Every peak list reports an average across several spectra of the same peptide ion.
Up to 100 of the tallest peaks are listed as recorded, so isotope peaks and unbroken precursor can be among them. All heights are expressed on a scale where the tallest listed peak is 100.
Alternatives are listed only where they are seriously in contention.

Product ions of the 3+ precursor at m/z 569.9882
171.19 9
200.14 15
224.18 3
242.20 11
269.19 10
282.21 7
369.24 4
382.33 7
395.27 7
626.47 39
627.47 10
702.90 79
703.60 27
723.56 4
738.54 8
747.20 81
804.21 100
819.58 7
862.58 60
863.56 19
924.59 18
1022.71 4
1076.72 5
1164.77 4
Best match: TGGAQLSTIPRPGSLPR [60%]
Fragment matches: 269.19 is b4-H2O+, 626.47 is y6+, 627.47 is y6+ 13C, 702.90 is y13-H2O++ or y13-NH3++, 747.20 is y14++, 804.21 is y16++, 1076.72 is y10-NH3+

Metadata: Species sampled: Zea mays. Method used for fragmentation: HCD. Fragments were measured at unit resolution, so match them within 0.5 m/z.